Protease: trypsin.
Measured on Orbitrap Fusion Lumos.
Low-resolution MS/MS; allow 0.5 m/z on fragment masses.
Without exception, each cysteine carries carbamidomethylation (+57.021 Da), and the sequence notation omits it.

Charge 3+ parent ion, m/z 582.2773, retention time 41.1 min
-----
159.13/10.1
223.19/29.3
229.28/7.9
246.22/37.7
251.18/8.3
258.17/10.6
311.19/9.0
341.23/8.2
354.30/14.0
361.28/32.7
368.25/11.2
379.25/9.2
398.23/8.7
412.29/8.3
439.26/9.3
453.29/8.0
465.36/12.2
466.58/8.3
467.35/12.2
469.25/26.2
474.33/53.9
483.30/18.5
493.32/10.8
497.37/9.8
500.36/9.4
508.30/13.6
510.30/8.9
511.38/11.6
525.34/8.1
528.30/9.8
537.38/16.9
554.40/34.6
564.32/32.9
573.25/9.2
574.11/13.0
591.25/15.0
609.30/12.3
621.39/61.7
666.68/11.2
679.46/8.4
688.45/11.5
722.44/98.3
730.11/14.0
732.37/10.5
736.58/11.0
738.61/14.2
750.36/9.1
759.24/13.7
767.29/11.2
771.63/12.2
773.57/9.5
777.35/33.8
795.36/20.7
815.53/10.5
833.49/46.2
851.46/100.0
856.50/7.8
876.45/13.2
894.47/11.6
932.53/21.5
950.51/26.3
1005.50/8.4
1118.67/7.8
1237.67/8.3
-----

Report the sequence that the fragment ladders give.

Taking the precursor at m/z 582.2773 with its charge of 3+, we get a neutral mass of 1743.810 Da.

y series | from C-terminus | start H2O + H+ (19.018):
y2 246.22: +227.20 = a gap that fits A + R, or K/Q + V, or L/I + N (order open)
y3 361.28: +115.06 = D
y4 474.33: +113.05 = L/I
y5 621.39: +147.06 = F
y6 722.44: +101.05 = T
y7 851.46: +129.02 = E
y8 950.51: +99.05 = V
y10 1237.67: +287.16 = a gap that fits M + R, or T + W (order open)
MH+ minus the last y ion: 507.15 = unidentified residues

From the N-terminus, the b series, with one proton (1.007) as its origin:
b2 251.18: +250.17 = a gap that fits H + L/I, or S + Y (order open)
b3 379.25: +128.07 = K/Q
b4 508.30: +129.05 = E
b5 609.30: +101.00 = T
b6 795.36: +186.06 = W
b7 894.47: +99.11 = V

From these steps alone: [250.17](K/Q)ETWVETFLD[227.20]. Each L may be isoleucine.

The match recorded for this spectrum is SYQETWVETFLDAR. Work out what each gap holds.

SY weighs 250.095, for the gap of 250.17.
AR weighs 227.138, for the gap of 227.20.
Calculated mass 1743.810 Da; observed 1743.810 Da.

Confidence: high
Identified fragments: 159.13 is imm(W), 223.19 is a2, 229.28 is y2-NH3, 246.22 is y2, 251.18 is b2, 311.19 is y5++, 361.28 is y3, 379.25 is b3, 474.33 is y4, 508.30 is b4, 591.25 is b5-H2O, 609.30 is b5, 621.39 is y5, 722.44 is y6, 750.36 is b12++, 795.36 is b6, 851.46 is y7, 876.45 is b7-H2O, 894.47 is b7, 932.53 is y8-H2O, 950.51 is y8, 1005.50 is b8-H2O, 1118.67 is y9-H2O, 1237.67 is y10